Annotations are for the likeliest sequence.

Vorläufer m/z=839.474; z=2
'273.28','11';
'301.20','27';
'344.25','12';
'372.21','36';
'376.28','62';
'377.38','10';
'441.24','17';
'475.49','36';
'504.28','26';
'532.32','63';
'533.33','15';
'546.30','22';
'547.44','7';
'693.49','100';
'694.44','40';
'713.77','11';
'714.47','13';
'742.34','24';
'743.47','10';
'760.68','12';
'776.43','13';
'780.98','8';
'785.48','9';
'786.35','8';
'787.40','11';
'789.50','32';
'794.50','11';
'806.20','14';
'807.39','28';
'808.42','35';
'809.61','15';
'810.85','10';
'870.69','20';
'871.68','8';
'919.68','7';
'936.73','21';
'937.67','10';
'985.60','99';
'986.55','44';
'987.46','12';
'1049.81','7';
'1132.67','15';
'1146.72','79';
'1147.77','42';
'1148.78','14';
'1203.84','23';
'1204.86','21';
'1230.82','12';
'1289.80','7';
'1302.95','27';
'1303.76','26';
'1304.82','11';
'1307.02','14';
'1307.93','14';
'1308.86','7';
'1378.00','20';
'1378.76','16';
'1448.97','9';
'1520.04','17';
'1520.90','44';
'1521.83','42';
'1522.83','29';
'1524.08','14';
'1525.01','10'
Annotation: y1 +K[TMT6plex] at 376.28 | y2 +V at 475.49 | y3 +A at 546.30 | y4 +F at 693.49 | y5 +D at 808.42 | y6 +Q at 936.73 | y7 +L at 1049.81 | y8 +P at 1146.72 | y10 +AC[Carbamidomethyl] at 1378.00 | b1 +[TMT6plex]-A at 301.20 | b2 +A at 372.21 | b3 +C[Carbamidomethyl] at 532.32 | b5 +PL at 742.34 | b6 +Q at 870.69 | b7 +D at 985.60 | b8 +F at 1132.67 | b9 +A at 1203.84 | b10 +V at 1302.95 | y6-NH3 at 919.68 | y9-NH3 at 1289.80 | a1 at 273.28 | a2 at 344.25 | a3 at 504.28 | a5 at 714.47 | y1 isotope at 377.38 | b3 isotope at 533.33 | y3 isotope at 547.44 | y4 isotope at 694.44 | b5 isotope at 743.47 | y5 isotope at 809.61 | b6 isotope at 871.68 | y6 isotope at 937.67 | b7 isotope at 986.55 | y8 isotope at 1147.77 | b9 isotope at 1204.86 | b10 isotope at 1303.76
Best match: [TMT6plex]-AAC[Carbamidomethyl]PLQDFAVK[TMT6plex] - 99%
Mods: a TMT 6/10/11-plex tag on the N-terminus, carbamidomethylation on C3 and a TMT 6/10/11-plex tag on K11; Molecular formula: C70[13C]8H126N16[15N]2O20S; Calculated mass: 1676.9326 Da; Cleavages seen: 10 of 10; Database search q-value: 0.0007; Species: Pelagomonas calceolata; Measured neutral mass: 1676.933 Da; Order taken from the database: none

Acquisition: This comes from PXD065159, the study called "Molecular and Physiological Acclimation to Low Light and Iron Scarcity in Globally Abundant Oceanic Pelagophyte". Sampled organism(s): Pelagomonas calceolata. Sample details: strain: CCMP1756; material: cells; medium: Aquil synthetic seawater; mixed conditions: iron replete, deplete and resupply at high and low light, day and night, plus pooled reference; fraction: 3. Enzyme used for proteolysis: trypsin. Which instrument and fragmentation? LTQ Orbitrap Velos and CID. Fragment masses are of low resolution, good to about 0.5 m/z.